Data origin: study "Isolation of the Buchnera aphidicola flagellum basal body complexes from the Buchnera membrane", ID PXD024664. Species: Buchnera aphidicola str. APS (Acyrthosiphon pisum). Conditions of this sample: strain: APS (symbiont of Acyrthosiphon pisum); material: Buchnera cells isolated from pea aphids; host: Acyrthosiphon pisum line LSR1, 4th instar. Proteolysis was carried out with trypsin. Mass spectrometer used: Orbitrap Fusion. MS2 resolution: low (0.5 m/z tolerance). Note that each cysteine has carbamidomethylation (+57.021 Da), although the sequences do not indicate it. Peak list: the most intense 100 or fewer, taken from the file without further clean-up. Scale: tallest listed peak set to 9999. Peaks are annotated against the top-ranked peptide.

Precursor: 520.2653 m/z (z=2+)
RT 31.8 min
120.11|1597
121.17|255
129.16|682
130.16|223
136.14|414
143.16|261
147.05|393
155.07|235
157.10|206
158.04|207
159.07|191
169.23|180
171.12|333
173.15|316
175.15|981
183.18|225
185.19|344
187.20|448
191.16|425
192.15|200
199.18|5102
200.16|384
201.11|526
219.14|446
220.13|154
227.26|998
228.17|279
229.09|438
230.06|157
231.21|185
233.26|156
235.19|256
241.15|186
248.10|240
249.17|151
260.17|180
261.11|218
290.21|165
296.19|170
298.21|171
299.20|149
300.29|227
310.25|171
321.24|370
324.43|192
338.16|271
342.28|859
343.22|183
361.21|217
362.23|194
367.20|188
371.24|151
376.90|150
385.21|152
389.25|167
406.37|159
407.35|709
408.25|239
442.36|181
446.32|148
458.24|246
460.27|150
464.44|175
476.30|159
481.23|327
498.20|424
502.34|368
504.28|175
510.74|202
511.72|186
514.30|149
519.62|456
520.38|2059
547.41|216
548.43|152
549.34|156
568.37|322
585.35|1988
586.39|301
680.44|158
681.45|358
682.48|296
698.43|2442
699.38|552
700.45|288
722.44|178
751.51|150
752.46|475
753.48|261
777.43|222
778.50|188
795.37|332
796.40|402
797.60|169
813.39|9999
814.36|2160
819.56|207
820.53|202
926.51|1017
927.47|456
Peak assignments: 175.15 y1 +R, 338.16 y2 +Y, 498.20 y3 +C, 585.35 y4 +S, 698.43 y5 +L, 813.39 y6 +D, 926.51 y7 +I, 227.26 b2 +LI, 342.28 b3 +D, 321.24 y2-NH3, 481.23 y3-NH3, 568.37 y4-NH3, 681.45 y5-NH3, 795.37 y6-H2O, 796.40 y6-NH3, 199.18 a2, 136.14 immonium Y, 586.39 y4 iso1, 699.38 y5 iso1, 814.36 y6 iso1, 927.47 y7 iso1
Sequence: LIDLSCYR
Match confidence: 99%
Alternatives: none
Theoretical neutral mass: 1038.5168 Da; Mass error: -0.7 ppm; Share of listed intensity explained: 57%; From protein: Small ribosomal subunit protein uS13 (rpsM, P57569); Observed mass: 1038.516 Da